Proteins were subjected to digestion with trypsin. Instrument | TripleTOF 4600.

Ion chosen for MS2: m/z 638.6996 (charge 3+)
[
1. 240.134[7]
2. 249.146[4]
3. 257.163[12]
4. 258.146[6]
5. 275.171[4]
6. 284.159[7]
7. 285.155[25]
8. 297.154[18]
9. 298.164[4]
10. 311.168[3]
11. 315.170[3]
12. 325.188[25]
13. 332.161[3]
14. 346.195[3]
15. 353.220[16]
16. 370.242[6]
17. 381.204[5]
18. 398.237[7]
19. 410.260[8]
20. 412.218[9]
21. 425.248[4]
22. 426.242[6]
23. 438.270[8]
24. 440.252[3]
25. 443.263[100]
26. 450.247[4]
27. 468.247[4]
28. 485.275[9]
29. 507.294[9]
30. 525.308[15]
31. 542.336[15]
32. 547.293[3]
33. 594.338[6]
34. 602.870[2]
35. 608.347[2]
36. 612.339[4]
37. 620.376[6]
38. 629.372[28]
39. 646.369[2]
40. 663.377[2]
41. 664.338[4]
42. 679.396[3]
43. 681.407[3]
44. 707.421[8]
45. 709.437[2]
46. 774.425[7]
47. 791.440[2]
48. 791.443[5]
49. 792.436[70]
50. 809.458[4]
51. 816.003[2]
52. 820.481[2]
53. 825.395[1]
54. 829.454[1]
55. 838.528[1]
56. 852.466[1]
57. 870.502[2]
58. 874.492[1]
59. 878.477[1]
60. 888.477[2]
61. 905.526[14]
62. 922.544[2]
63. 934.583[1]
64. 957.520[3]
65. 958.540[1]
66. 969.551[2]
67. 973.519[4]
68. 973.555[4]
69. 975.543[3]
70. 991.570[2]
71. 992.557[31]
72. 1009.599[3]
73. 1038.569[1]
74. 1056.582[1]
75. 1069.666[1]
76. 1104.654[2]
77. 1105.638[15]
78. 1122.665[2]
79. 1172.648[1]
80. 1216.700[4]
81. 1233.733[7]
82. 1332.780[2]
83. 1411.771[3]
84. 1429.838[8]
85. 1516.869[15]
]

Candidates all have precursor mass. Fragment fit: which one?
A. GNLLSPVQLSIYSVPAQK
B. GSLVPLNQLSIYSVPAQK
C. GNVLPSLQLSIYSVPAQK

Chosen: A (GNLLSPVQLSIYSVPAQK). b and y ions matched to peaks: 14 for A, 12 for B and 11 for C.

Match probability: 0.99
Matched peaks:
- 257.163: a3
- 258.146: y2-NH3
- 275.171: y2
- 285.155: b3
- 325.188: internal-PVQ
- 398.237: b4
- 426.242: y4-NH3
- 443.263: y4
- 468.247: b5-NH3
- 485.275: b5
- 525.308: y5-NH3
- 542.336: y5
- 608.347: y11-H2O++
- 612.339: y6-NH3
- 629.372: y6
- 663.377: b7-H2O
- 681.407: b7
- 774.425: y7-H2O
- 791.440: b8-H2O
- 792.436: y7
- 809.458: b8
- 888.477: y8-NH3
- 905.526: y8
- 922.544: b9
- 975.543: y9-NH3
- 991.570: b10-H2O
- 992.557: y9
- 1104.654: b11-H2O
- 1105.638: y10
- 1122.665: b11
- 1332.780: y12
- 1411.771: y13-H2O
- 1429.838: y13
- 1516.869: y14